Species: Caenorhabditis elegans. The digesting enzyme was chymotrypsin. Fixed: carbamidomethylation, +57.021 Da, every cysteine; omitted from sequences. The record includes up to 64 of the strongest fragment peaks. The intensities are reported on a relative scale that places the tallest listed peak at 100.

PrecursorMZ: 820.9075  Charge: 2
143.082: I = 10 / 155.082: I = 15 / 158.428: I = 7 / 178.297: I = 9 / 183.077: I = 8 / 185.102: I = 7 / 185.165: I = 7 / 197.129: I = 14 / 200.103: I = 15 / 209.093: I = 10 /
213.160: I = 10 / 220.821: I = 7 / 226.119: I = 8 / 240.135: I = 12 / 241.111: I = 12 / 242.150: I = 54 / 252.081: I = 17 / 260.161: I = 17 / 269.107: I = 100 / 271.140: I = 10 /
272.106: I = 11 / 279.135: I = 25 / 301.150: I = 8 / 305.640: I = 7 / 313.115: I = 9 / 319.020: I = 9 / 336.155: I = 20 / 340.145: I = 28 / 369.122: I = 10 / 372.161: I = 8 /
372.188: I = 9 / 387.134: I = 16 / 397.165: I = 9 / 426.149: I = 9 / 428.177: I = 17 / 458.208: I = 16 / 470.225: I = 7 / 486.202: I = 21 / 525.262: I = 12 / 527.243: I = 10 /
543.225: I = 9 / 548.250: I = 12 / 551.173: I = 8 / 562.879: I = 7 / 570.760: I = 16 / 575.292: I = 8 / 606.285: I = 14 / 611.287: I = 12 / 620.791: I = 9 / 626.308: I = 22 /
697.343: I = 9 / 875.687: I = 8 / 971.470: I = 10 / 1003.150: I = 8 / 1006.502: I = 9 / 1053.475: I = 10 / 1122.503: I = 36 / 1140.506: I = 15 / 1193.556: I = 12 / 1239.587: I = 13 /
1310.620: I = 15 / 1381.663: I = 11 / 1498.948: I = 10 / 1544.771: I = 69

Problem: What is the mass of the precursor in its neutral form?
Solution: Applying (m/z − 1.00728) × 2 yields 1639.800 Da.

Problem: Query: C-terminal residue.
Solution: Leucine or isoleucine, i.e. L/I.

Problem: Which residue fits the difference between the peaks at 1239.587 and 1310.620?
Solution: The gap equals 71.033 and corresponds to alanine (A), which has a residue mass of 71.037.

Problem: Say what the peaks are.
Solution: 260.16 is y2, 269.11 is b2, 340.15 is b3, 397.17 is b4, 525.26 is b5, 626.31 is b6, 470.23 is b9++, 1053.48 is b10, 527.24 is b10++, 1140.51 is b11, 570.76 is b11++, 1239.59 is b12, 1310.62 is b13, 1381.66 is b14, 242.15 is y2-H2O, 1122.50 is b11-H2O, 611.29 is b12-H2O++, 241.11 is a2, 271.14 is internal AAQ, 301.15 is internal NSV, 372.19 is internal NSVA, 428.18 is internal PSEN

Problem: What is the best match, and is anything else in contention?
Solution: MHAGKTPSENSVAAQL
P(correct): 0.99

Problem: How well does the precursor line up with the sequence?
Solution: The theoretical value, m/z 820.9067, yields a relative error of +1.0 ppm.

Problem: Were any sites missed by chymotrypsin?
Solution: There are none.

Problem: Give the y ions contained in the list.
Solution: y2.

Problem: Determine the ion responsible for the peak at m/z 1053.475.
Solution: The peak at m/z 1053.475 is b10: the first 10 residues (MHAGKTPSEN), charge 1+.